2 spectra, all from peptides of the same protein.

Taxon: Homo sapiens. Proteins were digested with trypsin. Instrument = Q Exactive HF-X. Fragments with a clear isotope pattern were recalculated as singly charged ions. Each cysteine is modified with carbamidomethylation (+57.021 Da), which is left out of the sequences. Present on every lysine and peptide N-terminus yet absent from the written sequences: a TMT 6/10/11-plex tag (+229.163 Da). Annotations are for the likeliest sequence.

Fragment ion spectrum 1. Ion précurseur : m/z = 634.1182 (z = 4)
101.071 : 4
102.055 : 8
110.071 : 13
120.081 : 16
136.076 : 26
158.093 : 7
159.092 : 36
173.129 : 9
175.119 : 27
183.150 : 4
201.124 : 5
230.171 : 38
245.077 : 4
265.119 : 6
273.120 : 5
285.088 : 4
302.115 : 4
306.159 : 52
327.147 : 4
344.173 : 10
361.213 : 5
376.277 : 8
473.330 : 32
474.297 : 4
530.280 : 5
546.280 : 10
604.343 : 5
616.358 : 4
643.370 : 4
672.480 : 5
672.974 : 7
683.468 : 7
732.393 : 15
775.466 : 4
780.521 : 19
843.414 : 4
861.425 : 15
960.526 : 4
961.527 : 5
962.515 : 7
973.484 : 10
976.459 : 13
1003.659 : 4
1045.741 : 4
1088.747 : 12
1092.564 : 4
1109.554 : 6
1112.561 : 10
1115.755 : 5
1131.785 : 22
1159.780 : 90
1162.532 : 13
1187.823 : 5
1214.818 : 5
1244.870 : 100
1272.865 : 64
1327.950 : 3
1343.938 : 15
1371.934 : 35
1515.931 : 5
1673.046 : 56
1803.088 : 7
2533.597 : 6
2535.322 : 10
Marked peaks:
y1 +R: 175.12
y4 +GQW: 546.28
y7 +EVS: 861.43
y8 +D: 976.46
y9 +W: 1162.53
b3 +KKT: 1045.74
b4 +N: 1159.78
b5 +L: 1272.87
b6 +V: 1371.93
b8 +WD: 1673.05
y1-NH3: 158.09
y2-NH3: 344.17
y7-H2O: 843.41
a4: 1131.79
a5: 1244.87
a6: 1343.94
int. DE: 245.08
int. SGQ: 273.12
int. WD: 302.12
Imm-Q: 101.07
Imm-E: 102.06
Imm-W: 159.09
tag ion: 230.17
Top hit: KKTNLVWDEVSGQWR
How sure: 0.99

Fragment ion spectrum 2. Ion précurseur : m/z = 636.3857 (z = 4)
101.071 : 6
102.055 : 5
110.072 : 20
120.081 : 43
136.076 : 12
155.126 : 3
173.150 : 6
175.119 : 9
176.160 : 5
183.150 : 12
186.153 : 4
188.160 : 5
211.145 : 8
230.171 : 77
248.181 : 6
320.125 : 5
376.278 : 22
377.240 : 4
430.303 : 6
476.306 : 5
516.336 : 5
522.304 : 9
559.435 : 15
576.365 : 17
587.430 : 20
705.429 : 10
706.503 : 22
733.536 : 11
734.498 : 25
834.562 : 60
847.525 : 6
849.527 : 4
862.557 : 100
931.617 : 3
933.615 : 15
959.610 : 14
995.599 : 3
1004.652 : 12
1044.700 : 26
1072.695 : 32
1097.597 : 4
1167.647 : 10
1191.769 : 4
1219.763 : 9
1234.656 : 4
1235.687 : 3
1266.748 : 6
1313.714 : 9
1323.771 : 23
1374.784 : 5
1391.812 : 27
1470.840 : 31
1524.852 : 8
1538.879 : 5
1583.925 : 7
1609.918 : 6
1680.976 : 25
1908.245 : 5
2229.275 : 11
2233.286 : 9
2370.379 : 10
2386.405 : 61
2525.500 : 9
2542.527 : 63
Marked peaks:
y1 +K: 376.28
y2 +K: 733.54
y4 +AE: 933.62
y5 +A: 1004.65
y6++ +F: 576.37
y7 +D: 1266.75
y8 +G: 1323.77
y9 +F: 1470.84
y10 +L: 1583.93
b1 +K: 587.43
b2 +F: 734.50
b3 +Q: 862.56
b4 +P: 959.61
b5 +L: 1072.70
b6 +F: 1219.76
b8 +GD: 1391.81
b9 +F: 1538.88
b10 +A: 1609.92
b8-NH3: 1374.78
a1: 559.44
a2: 706.50
a3: 834.56
a4: 931.62
a5: 1044.70
a6: 1191.77
precursor: 2542.53
int. PL-CO: 183.15
int. PL: 211.15
int. FGD: 320.13
Imm-Q: 101.07
Imm-E: 102.06
Imm-F: 120.08
tag ion: 230.17
Top hit: KFQPLFGDFAAEKK
How sure: 0.99

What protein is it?
Ribosome biogenesis regulatory protein homolog (RRS1, Q15050).

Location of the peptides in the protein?
KKTNLVWDEVSGQWR (127-141), KFQPLFGDFAAEKK (253-266).

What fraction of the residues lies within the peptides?
The peptides cover 29 of the 365 residues, i.e. 8%.